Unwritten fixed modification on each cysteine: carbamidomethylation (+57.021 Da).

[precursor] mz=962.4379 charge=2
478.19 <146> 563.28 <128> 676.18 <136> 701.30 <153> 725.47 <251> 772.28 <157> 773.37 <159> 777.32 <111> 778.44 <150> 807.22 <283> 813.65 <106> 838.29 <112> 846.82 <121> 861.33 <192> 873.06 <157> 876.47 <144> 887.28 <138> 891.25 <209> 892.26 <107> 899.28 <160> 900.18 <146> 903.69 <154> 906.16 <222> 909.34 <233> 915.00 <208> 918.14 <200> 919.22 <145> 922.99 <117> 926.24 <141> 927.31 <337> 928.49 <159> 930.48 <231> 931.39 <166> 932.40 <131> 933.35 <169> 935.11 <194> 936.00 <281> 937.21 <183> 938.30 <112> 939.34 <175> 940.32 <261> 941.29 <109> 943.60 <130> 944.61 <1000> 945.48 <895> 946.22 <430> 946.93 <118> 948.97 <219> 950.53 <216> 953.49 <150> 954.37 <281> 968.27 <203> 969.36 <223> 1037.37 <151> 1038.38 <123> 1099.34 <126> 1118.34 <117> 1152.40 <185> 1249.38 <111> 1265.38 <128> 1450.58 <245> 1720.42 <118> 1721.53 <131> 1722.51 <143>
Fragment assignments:
  563.28 y5
  676.18 y6 +L
  807.22 y7 +M
  906.16 y8 +V
  1037.37 y9 +M
  1152.40 y10 +D
  1265.38 y11 +L
  876.47 y15 2+
  772.28 b7
  887.28 b8 +D
  1099.34 b10-H2O
  953.49 precursor-H2O 2+
  1038.38 y9 M+1
Possible identities:
1) TANDEKLDMVMLEDN[+0.9840]GK [0.85]
Molecular formula: C78H130N20O32S2
Calculated mass: 1922.8601 Da
Mass error: +0.6 ppm
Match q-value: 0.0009

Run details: The proteins were cleaved with trypsin. MS2 fragmentation method: CID. Fragments were measured at unit resolution, so match them within 0.5 m/z.